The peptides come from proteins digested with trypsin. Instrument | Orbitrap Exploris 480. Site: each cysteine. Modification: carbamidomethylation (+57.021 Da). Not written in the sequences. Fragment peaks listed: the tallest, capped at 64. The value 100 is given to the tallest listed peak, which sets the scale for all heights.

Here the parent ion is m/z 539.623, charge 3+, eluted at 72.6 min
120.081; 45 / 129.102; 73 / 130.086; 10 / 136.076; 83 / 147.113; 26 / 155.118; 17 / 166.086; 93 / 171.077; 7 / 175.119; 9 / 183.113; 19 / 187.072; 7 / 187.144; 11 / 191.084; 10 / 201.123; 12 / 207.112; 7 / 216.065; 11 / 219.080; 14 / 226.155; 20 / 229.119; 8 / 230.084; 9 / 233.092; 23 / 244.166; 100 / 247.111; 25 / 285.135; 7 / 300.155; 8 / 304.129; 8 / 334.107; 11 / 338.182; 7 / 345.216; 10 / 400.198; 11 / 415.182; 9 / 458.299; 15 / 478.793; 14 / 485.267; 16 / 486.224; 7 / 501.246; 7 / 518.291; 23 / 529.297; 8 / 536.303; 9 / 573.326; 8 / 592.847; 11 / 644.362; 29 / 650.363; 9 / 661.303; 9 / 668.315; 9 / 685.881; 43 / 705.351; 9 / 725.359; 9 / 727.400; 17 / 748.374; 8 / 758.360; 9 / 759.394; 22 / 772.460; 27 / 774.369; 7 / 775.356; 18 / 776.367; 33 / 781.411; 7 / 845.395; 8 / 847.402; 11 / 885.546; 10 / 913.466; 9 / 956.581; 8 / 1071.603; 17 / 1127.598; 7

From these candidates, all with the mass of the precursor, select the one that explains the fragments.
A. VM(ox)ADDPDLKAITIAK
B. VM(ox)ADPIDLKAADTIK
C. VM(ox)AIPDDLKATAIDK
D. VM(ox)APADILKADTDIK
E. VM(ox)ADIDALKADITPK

Option E. Ion types: b and y; matched: 6 for A, 6 for B, 5 for C, 5 for D and 18 for E.

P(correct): 99%
Interpreted peaks:
y(2)	244.166
y(1)-H2O	129.102
y(13)++	685.881
y(6)	644.362
y(7)	772.460
y(1)	147.113
b(2)	247.111
precursor-CH4SO+++	518.291
y(14)++	759.394
y(2)-H2O	226.155
b(2)-CH4SO	183.113
y(14)-CH4SO++	727.400
y(10)	1071.603
y(4)	458.299
y(9)++	478.793
y(11)++	592.847
int(M(ox)AD)	334.107
y(1)-NH3	130.086
y(8)	885.546
y(3)	345.216
y(10)++	536.303
y(12)++	650.363
int(ADID)	415.182
y(5)	573.326
y(9)	956.581
int(ADI)	300.155
b(8)	845.395
b(8)-CH4SO	781.411